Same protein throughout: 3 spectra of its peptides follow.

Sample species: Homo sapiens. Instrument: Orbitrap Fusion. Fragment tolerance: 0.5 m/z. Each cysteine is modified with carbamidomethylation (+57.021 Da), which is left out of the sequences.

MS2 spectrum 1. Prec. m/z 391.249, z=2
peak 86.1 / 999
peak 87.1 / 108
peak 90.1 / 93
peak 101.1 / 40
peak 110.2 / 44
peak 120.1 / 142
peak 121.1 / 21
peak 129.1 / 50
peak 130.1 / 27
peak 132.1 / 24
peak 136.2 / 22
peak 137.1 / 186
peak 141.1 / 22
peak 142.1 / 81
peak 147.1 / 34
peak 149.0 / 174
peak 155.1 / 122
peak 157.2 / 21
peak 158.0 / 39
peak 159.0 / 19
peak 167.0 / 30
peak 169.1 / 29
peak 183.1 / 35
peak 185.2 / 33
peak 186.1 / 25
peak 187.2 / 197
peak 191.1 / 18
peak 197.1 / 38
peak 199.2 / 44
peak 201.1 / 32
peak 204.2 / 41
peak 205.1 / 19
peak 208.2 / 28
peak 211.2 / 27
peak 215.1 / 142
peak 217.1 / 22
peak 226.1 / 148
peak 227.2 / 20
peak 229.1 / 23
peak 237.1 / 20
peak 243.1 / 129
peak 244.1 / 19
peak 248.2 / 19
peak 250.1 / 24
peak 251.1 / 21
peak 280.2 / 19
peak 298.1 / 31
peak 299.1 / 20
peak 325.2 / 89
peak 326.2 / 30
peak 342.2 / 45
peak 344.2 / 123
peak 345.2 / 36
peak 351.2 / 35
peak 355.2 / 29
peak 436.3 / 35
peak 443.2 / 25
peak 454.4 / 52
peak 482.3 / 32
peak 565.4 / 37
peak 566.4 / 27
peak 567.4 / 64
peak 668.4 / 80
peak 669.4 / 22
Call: ITLEVAK(+8)
Confidence in the match: confident, 99%
Also possible: none found
Fragment matches:
mz,ion
137.1,y_1-H2O+
155.1,y_1+
187.2,a_2+
197.1,b_2-H2O+
208.2,y_2-H2O+
215.1,b_2+
226.1,y_2+
325.2,y_3+
436.3,y_4-H2O+
454.4,y_4+
567.4,y_5+
668.4,y_6+
669.4,y_6+ iso1

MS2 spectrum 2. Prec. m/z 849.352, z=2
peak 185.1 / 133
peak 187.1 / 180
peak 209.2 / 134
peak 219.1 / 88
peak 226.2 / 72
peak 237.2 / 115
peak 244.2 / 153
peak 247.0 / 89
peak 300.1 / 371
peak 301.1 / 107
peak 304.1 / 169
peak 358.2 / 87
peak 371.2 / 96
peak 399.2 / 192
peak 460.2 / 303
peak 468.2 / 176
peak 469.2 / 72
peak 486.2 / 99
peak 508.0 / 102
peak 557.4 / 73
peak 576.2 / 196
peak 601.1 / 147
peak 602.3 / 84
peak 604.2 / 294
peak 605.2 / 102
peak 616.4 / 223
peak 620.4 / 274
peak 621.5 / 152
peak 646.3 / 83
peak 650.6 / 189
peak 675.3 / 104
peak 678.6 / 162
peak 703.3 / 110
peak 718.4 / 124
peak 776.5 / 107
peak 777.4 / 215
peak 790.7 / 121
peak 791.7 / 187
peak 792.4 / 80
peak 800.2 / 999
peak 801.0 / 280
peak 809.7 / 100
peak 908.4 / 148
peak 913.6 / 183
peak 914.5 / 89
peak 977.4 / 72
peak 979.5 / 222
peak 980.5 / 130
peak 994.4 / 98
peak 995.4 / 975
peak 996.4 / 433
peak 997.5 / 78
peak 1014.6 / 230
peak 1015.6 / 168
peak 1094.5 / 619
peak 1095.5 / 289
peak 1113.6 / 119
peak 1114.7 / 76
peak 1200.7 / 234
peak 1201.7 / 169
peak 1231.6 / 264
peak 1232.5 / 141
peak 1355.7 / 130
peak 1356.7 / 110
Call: DMGYHVSMMADSTSR(+10)
Confidence in the match: confident, 99%
Also possible: none found
Fragment matches:
mz,ion
185.1,y_1+
219.1,a_2+
247.0,b_2+
304.1,b_3+
460.2,y_4+
557.4,y_5-H2O+
576.2,a_5+
604.2,b_5+
605.2,b_5+ iso1
616.4,y_11++
646.3,y_6+
675.3,a_6+
703.3,b_6+
777.4,y_7+
908.4,y_8+
977.4,y_9-H2O+
995.4,y_9+
996.4,y_9+ iso1
1094.5,y_10+
1095.5,y_10+ iso1
1231.6,y_11+
1232.5,y_11+ iso1

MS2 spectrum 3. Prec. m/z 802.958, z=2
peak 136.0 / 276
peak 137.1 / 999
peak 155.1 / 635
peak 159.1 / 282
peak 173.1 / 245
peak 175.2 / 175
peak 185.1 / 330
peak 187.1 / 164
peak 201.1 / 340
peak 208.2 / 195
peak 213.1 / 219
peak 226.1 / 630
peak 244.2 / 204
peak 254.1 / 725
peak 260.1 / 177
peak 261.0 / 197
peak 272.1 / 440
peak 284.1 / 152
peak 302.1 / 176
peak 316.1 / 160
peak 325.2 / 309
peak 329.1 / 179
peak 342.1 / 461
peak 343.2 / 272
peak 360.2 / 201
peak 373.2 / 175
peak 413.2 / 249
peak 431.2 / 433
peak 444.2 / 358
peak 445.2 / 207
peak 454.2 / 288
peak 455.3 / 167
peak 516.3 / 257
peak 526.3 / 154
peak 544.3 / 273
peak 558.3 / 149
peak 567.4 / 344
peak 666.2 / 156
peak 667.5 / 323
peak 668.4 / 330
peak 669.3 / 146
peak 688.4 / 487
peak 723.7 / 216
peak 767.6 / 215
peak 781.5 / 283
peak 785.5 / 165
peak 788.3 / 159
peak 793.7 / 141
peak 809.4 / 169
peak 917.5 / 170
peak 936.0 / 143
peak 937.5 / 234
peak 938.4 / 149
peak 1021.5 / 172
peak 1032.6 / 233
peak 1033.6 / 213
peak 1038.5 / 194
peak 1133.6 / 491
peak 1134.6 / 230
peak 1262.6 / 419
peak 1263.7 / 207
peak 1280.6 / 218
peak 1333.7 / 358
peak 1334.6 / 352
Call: ASLAETDK(+8)ITLEVAK(+8)
Confidence in the match: confident, 99%
Also possible: none found
Fragment matches:
mz,ion
137.1,y_1-H2O+
155.1,y_1+
159.1,b_2+
208.2,y_2-H2O+
226.1,y_2+
244.2,a_3+
254.1,b_3-H2O+
272.1,b_3+
325.2,y_3+
343.2,b_4+
444.2,a_5+
454.2,y_4+ or b_5-H2O+
567.4,y_5+
667.5,y_12++
668.4,y_6+
669.3,y_6+ iso1
688.4,b_7+
767.6,y_14++
781.5,y_7+
917.5,y_8+
937.5,b_9+
938.4,b_9+ iso1
1021.5,b_10-NH3+
1032.6,y_9+
1038.5,b_10+
1133.6,y_10+
1262.6,y_11+
1263.7,y_11+ iso1
1280.6,b_12+
1333.7,y_12+
1334.6,y_12+ iso1

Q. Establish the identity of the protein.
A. V-type proton ATPase catalytic subunit A (ATP6V1A, P38606).

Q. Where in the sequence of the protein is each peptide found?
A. DMGYHVSMMADSTSR (339-353), ASLAETDKITLEVAK (499-513), ITLEVAK (507-513).

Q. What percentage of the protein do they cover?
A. Covered residues: 30/617 (5%).